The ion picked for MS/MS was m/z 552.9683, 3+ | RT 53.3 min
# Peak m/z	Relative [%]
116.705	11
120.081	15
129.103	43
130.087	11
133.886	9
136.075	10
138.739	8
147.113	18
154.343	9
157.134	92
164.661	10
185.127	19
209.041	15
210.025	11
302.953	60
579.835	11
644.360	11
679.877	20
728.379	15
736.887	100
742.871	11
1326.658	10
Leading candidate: AINAENERIGELSLK (90%)
Mods: none; Elemental formula: C70H121N21O25; Calculated monoisotopic mass: 1655.8842 Da; Mass error: -0.7 ppm; Matched intensity: 66%; Source protein: Cytoplasmic dynein 2 intermediate chain 1 (DYNC2I1, Q8WVS4); Residues: 422-436
Interpreted peaks: {"y13^2+": 736.887, "a2": 157.134, "y1-H2O": 129.103, "y12^2+": 679.877, "b2": 185.127, "y1": 147.113, "y13-NH3^2+": 728.379, "y11^2+": 644.360, "y1-NH3": 130.087, "y10^2+": 579.835}

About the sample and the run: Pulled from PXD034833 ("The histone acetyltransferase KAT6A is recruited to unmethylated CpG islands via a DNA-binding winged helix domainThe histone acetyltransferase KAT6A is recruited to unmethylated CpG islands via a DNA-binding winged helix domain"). Taxon: Homo sapiens. Protease used: trypsin. The instrument in this experiment was Q Exactive HF; ions were fragmented by HCD.